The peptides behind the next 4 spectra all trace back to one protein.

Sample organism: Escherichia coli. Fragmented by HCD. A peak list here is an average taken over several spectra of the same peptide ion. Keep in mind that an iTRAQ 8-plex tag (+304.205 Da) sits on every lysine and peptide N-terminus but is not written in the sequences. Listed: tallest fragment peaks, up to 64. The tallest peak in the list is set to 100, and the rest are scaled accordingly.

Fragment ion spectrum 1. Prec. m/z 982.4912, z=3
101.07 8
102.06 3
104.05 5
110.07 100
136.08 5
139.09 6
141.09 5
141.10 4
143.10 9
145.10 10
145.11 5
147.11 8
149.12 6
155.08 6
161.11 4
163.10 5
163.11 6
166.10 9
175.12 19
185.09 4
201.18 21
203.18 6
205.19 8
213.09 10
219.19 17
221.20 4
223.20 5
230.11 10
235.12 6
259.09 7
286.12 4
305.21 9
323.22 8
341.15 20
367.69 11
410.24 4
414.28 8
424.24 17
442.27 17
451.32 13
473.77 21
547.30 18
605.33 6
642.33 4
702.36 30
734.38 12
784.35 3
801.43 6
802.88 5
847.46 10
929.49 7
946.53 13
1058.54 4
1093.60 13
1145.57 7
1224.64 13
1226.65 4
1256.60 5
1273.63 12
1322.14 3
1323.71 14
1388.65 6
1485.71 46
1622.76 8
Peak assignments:
ion	m/z
y1 +R	175.12
y6	702.36
y7 +V	801.43
y8 +Q	929.49
y9 +E	1058.54
y10 +S	1145.57
y11 +Q	1273.63
y12 +D	1388.65
y13 +P	1485.71
y14 +H	1622.76
b1 +H	442.27
b2 +Y	605.33
b3 +E	734.38
b3^2	367.69
b4 +I	847.46
b4^2	424.24
b5 +V	946.53
b5^2	473.77
b6 +F	1093.60
b6^2	547.30
b7 +M	1224.64
b8 +V	1323.71
y11-NH3	1256.60
y14-H2O^2	802.88
a1	414.28
internal-PG	155.08
internal-PD-CO	185.09
internal-PD	213.09
internal-HP	235.12
internal-PGM	286.12
internal-PDQ	341.15
imm Q	101.07
imm E	102.06
imm M	104.05
imm H	110.07
imm Y	136.08
intact tag	305.21
Proposed peptides: {"HYEIVFMVHPDQSEQVPGMIER": 0.99}

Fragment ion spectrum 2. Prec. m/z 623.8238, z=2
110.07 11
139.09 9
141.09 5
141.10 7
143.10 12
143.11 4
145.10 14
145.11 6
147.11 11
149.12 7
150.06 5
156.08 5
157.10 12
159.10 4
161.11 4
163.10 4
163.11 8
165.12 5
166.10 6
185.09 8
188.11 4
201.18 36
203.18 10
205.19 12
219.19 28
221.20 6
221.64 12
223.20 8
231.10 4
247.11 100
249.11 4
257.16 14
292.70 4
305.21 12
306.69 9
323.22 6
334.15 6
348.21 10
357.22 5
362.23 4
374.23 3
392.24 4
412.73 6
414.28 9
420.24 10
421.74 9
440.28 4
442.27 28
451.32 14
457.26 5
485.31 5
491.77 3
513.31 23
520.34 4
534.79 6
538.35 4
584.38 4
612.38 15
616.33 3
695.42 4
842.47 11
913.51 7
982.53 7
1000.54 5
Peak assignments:
ion	m/z
y1 +M	150.06
y2 +P	247.11
y3 +S	334.15
b1 +H	442.27
b2 +A	513.31
b3 +V	612.38
b4^2 +T	357.22
b5 +E	842.47
b5^2	421.74
b6 +A	913.51
b6^2	457.26
b7 +S	1000.54
b4-H2O	695.42
b4-H2O^2	348.21
b5-H2O^2	412.73
b7-H2O	982.53
b7-H2O^2	491.77
a1	414.28
a2	485.31
a3	584.38
internal-SP-CO	157.10
internal-SP	185.09
internal-TE	231.10
imm H	110.07
intact tag	305.21
Proposed peptides: {"HAVTEASPM": 0.99}

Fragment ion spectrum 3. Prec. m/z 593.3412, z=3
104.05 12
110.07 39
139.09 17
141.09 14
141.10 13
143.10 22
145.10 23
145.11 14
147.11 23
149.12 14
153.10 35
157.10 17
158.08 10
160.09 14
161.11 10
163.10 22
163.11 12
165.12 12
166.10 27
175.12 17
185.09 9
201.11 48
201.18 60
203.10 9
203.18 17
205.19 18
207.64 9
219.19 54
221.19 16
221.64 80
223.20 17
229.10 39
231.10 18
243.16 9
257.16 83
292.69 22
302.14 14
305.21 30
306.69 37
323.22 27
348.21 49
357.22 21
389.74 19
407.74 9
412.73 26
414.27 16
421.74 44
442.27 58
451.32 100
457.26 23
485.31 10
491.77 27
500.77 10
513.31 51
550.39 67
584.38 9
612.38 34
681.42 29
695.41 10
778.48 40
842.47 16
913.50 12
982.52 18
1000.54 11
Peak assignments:
ion	m/z
y1 +K	451.32
y2 +V	550.39
y3 +M	681.42
y4 +P	778.48
y4^2	389.74
b1 +H	442.27
b1^2	221.64
b2 +A	513.31
b2^2	257.16
b3 +V	612.38
b3^2	306.69
b4^2 +T	357.22
b5 +E	842.47
b5^2	421.74
b6 +A	913.50
b6^2	457.26
b7 +S	1000.54
b7^2	500.77
b4-H2O	695.41
b4-H2O^2	348.21
b5-H2O^2	412.73
b7-H2O	982.52
b7-H2O^2	491.77
a1	414.27
a2	485.31
a3	584.38
internal-SP-CO	157.10
internal-SP	185.09
internal-PM-CO	201.11
internal-TE-CO	203.10
internal-PM	229.10
internal-TE	231.10
internal-TEA	302.14
imm M	104.05
imm H	110.07
intact tag	305.21
Proposed peptides: {"HAVTEASPMVK": 0.99}

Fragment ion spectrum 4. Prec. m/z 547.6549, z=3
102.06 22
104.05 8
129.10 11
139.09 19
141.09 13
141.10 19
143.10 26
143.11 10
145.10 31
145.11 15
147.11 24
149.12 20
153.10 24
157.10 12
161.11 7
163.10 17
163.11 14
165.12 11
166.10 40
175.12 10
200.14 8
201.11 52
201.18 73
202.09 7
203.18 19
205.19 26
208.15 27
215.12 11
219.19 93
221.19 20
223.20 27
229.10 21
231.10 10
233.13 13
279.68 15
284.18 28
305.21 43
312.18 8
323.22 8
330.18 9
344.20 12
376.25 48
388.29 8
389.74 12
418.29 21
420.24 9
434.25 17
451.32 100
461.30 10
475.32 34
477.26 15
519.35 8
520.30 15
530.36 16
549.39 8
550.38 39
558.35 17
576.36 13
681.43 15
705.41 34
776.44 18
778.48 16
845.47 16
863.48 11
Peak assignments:
ion	m/z
y1 +K	451.32
y2 +V	550.38
y3 +M	681.43
y4 +P	778.48
y4^2	389.74
b1 +A	376.25
b2 +V	475.32
b3 +T	576.36
b4 +E	705.41
b5 +A	776.44
b6 +S	863.48
b3-H2O	558.35
b6-H2O	845.47
imm E	102.06
imm M	104.05
intact tag	305.21
Proposed peptides: {"AVTEASPMVK": 0.99}

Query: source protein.
Small ribosomal subunit protein bS6 (rpsF, P02358).

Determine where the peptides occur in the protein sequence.
HYEIVFMVHPDQSEQVPGMIER (3-24), HAVTEASPM (94-102), HAVTEASPMVK (94-104), AVTEASPMVK (95-104).

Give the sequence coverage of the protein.
Of 135 residues, they cover 33 (24%).